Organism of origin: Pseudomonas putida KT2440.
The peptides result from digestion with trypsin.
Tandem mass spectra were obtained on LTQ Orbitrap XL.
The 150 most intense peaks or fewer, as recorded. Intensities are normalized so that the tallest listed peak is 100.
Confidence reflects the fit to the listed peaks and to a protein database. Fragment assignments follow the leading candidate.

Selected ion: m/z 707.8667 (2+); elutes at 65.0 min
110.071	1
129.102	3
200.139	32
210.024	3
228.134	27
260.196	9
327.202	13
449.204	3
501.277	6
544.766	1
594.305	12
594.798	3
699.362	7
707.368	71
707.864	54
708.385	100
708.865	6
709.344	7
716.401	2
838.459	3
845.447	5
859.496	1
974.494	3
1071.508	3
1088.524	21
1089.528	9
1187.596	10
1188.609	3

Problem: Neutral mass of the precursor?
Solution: That works out to 1413.719 Da: (m/z − 1.00728) × 2.

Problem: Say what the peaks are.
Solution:
ion	m/z
y(2) +LK	260.196
y(6)	716.401
y(7) +E	845.447
y(8) +E	974.494
y(9) +N	1088.524
y(9)^2+	544.766
y(10) +V	1187.596
y(10)^2+	594.305
b(2) +NL	228.134
b(3) +V	327.202
y(1)-H2O	129.102
y(9)-NH3	1071.508
a(2)	200.139
prec-NH3^2+	699.362
prec^2+	707.864
y(9) M+1	1089.528
y(10) M+1	1188.609

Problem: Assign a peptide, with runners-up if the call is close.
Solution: NLVNEEGNERLK
Match confidence: 99%